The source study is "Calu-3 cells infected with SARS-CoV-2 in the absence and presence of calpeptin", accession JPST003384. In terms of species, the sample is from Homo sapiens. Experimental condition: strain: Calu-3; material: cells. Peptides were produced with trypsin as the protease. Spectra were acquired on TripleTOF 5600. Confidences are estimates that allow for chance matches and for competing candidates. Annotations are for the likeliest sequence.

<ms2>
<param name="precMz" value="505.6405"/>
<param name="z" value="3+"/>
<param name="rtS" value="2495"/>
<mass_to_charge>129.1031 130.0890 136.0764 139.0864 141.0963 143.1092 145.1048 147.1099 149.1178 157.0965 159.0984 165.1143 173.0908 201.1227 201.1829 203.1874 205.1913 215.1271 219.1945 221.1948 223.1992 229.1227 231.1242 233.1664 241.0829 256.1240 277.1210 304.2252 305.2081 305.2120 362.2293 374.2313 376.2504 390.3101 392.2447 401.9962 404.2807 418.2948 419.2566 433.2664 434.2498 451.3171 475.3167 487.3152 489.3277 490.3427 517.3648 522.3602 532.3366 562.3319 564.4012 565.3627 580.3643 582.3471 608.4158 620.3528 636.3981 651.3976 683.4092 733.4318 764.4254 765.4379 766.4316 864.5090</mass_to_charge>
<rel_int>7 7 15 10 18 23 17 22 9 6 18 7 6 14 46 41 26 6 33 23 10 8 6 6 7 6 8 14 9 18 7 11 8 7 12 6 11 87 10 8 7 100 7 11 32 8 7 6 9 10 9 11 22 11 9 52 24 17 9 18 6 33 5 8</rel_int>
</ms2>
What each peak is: 451.32 -> y1, 580.36 -> y2, 651.40 -> y3, 418.29 -> b1, 489.33 -> b2, 636.40 -> b3, 765.44 -> b4, 864.51 -> b5, 733.43 -> y4-NH3, 608.42 -> a3, 305.21 -> intact tag
Ranking:
#1 [iTRAQ8plex]-LAFEVAEK[iTRAQ8plex] 0.99
Modified residues: an iTRAQ 8-plex tag on the N-terminus and an iTRAQ 8-plex tag on K8 | Explained intensity: 35% | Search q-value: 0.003 | Source protein: MICAL-like protein 1 (MICALL1, Q8N3F8) | Position in protein: 65-72 | Organism: Homo sapiens | Neutral mass: 1513.900 Da